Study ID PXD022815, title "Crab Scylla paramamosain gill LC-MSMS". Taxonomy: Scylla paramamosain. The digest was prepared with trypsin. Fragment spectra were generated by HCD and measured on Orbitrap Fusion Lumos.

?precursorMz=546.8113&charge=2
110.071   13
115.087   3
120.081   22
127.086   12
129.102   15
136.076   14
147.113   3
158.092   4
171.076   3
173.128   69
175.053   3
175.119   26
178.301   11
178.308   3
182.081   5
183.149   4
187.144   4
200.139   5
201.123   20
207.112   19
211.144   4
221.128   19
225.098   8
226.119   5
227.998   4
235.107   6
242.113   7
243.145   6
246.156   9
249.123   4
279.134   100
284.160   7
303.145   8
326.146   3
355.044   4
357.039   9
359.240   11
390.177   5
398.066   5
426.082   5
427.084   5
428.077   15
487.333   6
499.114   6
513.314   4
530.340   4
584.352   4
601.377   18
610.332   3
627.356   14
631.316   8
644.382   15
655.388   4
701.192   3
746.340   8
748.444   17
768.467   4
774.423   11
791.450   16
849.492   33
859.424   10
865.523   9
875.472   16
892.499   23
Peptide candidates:
1) SLTFNK(carb)IAR - fairly high, 90%
Modifications: carbamylation on K6; Chemical formula: C48H81N15O14; Error: -0.6 ppm; Bond coverage: 7 of 8; Residues whose order the peaks leave open: S1-L2
Assigned peaks: 120.08 is immonium F, 158.09 is y1-17, 173.13 is a2, 175.12 is y1, 201.12 is b2, 246.16 is y2, 284.16 is b3-18, 359.24 is y3, 513.31 is y4-17, 530.34 is y4, 627.36 is y5-17, 644.38 is y5, 774.42 is y6-17, 791.45 is y6, 875.47 is y7-17, 892.50 is y7